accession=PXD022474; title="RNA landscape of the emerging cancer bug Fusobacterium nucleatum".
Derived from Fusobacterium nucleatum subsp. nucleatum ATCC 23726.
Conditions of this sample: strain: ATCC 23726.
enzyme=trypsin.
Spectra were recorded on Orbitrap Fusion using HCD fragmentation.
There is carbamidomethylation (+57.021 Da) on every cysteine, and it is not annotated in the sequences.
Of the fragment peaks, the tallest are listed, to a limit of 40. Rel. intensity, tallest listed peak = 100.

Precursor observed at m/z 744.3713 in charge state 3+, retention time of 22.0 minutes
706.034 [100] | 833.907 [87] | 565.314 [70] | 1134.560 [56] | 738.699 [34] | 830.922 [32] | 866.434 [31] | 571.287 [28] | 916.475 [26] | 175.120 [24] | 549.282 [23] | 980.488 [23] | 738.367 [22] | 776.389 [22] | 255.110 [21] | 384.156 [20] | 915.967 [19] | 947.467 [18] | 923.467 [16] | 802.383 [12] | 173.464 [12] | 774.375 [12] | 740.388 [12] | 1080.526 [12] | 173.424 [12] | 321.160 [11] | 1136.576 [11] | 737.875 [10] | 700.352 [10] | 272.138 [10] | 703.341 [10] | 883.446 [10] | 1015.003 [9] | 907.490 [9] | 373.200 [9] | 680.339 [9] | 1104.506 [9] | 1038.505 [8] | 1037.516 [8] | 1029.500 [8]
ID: DREVAPAW(ox)RPNGSVDVQYR (prob. 65%); or DREVAP(ox)AWRPNGSVDVQYR (prob. 10%)
Too few site-determining ions to place the modification firmly.
Precursor neutral mass: 2230.092 Da
Annotated peaks, taking the likeliest candidate: y1 (175.12) | b2-NH3 (255.11) | b2 (272.14) | y2-NH3 (321.16) | b3-NH3 (384.16) | b9 2+ (549.28) | y4 (565.31) | b5 (571.29) | y5 (680.34) | y18 3+ (706.03) | y12-H2O 2+ (737.88) | precursor-H2O 3+ (738.37) | precursor-NH3 3+ (738.70) | b14 2+ (776.39) | y14 2+ (830.92) | b15 2+ (833.91) | y7 (866.43) | b16 2+ (883.45) | y16 2+ (915.97) | y16 2+ isotope (916.48) | y8 (923.47) | b17 2+ (947.47) | y17 2+ (980.49) | y9 (1037.52) | b9-NH3 (1080.53) | y10 (1134.56)